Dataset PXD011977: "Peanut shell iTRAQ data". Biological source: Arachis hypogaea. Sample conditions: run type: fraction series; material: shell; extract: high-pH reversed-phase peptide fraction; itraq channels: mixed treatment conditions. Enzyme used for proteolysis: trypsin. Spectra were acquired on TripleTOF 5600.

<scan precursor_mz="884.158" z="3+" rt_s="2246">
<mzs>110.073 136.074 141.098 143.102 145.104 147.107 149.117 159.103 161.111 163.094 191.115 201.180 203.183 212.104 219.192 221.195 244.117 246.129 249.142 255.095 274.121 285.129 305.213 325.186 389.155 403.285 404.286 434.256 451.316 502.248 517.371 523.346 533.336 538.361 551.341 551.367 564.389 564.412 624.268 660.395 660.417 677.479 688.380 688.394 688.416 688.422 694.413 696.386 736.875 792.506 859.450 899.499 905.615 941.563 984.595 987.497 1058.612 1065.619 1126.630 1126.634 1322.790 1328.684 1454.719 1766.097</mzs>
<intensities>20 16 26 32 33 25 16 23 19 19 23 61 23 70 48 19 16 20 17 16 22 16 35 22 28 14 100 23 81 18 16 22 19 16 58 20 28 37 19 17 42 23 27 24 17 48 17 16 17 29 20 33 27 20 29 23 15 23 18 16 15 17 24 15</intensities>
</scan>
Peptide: [iTRAQ8plex]-VFHPNINSN[Deamidated]GSIC[Carbamidomethyl]LDILK[iTRAQ8plex]
Confidence in the match: 0.95
Other possibilities: none found
Modifications: an iTRAQ 8-plex tag on the N-terminus, deamidation on N9, carbamidomethylation on C13 and an iTRAQ 8-plex tag on K18
Theoretical neutral mass: 2649.4410 Da
Intensity explained: 41%
Backbone bonds with an ion: 13 of 17
Observed mass: 2649.452 Da
Matched peaks: y1+ at 451.316 | y2+ at 564.412 | y3+ at 677.479 | y4+ at 792.506 | y5+ at 905.615 | y6+ at 1065.619 | y9+ at 1322.790 | b1+ at 404.286 | b2+ at 551.341 | b3+ at 688.416 | b5+ at 899.499 | b7+ at 1126.630 | b9+ at 1328.684 | b11++ at 736.875 | b15++ at 987.497 | b2-H2O+ at 533.336 | b11-H2O+ at 1454.719 | a2+ at 523.346 | a3+ at 660.417 | PNI internal at 325.186 | immonium H at 110.073 | intact tag at 305.213